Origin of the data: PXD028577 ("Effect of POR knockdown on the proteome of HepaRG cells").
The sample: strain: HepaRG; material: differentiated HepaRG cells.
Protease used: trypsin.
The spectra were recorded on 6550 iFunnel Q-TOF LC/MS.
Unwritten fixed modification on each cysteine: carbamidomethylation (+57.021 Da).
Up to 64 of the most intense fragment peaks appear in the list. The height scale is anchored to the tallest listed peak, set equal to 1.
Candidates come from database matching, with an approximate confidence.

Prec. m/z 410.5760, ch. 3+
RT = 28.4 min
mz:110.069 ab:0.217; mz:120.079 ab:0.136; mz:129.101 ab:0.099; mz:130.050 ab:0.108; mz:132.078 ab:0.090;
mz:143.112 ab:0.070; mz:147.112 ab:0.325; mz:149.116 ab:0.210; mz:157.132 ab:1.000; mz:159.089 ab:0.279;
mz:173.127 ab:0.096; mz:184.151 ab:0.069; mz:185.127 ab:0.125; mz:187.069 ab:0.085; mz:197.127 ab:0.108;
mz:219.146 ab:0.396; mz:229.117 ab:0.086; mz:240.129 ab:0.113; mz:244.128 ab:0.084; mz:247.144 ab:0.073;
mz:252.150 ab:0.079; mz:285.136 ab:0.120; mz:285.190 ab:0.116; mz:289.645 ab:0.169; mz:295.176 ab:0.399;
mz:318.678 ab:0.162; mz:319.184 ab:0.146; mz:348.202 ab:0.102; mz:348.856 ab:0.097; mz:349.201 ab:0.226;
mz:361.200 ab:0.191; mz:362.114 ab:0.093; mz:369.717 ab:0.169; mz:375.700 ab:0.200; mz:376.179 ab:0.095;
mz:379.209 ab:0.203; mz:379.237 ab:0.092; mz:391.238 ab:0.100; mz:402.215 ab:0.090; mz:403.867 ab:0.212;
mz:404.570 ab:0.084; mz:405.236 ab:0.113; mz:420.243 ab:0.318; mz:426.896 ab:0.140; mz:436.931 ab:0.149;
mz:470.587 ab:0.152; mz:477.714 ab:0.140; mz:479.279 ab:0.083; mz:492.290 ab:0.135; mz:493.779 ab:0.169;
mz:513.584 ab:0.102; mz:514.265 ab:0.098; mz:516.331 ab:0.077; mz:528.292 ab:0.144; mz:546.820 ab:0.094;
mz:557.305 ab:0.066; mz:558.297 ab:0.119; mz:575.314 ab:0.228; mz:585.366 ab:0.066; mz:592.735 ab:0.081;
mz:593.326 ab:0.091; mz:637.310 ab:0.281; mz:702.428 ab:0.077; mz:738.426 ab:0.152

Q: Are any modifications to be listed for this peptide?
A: The answer is no.

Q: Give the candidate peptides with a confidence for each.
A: HLQIPIHFPK
Estimated probability: 99%
Alternatives: none

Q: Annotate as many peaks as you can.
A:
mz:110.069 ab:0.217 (imm H); mz:120.079 ab:0.136 (imm F); mz:129.101 ab:0.099 (y1-H2O); mz:130.050 ab:0.108 (?); mz:132.078 ab:0.090 (?);
mz:143.112 ab:0.070 (?); mz:147.112 ab:0.325 (y1); mz:149.116 ab:0.210 (?); mz:157.132 ab:1.000 (?); mz:159.089 ab:0.279 (?);
mz:173.127 ab:0.096 (?); mz:184.151 ab:0.069 (?); mz:185.127 ab:0.125 (?); mz:187.069 ab:0.085 (?); mz:197.127 ab:0.108 (?);
mz:219.146 ab:0.396 (?); mz:229.117 ab:0.086 (?); mz:240.129 ab:0.113 (?); mz:244.128 ab:0.084 (?); mz:247.144 ab:0.073 (?);
mz:252.150 ab:0.079 (?); mz:285.136 ab:0.120 (?); mz:285.190 ab:0.116 (?); mz:289.645 ab:0.169 (?); mz:295.176 ab:0.399 (b5^2);
mz:318.678 ab:0.162 (?); mz:319.184 ab:0.146 (?); mz:348.202 ab:0.102 (PIH internal); mz:348.856 ab:0.097 (?); mz:349.201 ab:0.226 (?);
mz:361.200 ab:0.191 (b3-H2O); mz:362.114 ab:0.093 (?); mz:369.717 ab:0.169 (y6^2); mz:375.700 ab:0.200 (?); mz:376.179 ab:0.095 (?);
mz:379.209 ab:0.203 (b3); mz:379.237 ab:0.092 (?); mz:391.238 ab:0.100 (y3); mz:402.215 ab:0.090 (?); mz:403.867 ab:0.212 (?);
mz:404.570 ab:0.084 (prec-H2O^3); mz:405.236 ab:0.113 (?); mz:420.243 ab:0.318 (b7^2); mz:426.896 ab:0.140 (?); mz:436.931 ab:0.149 (?);
mz:470.587 ab:0.152 (?); mz:477.714 ab:0.140 (?); mz:479.279 ab:0.083 (?); mz:492.290 ab:0.135 (b4); mz:493.779 ab:0.169 (b8^2);
mz:513.584 ab:0.102 (?); mz:514.265 ab:0.098 (?); mz:516.331 ab:0.077 (?); mz:528.292 ab:0.144 (y4); mz:546.820 ab:0.094 (?);
mz:557.305 ab:0.066 (?); mz:558.297 ab:0.119 (?); mz:575.314 ab:0.228 (?); mz:585.366 ab:0.066 (?); mz:592.735 ab:0.081 (?);
mz:593.326 ab:0.091 (?); mz:637.310 ab:0.281 (?); mz:702.428 ab:0.077 (b6); mz:738.426 ab:0.152 (y6)

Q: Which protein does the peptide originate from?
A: Glutathione S-transferase kappa 1 (GSTK1, Q9Y2Q3), residues 76 to 85.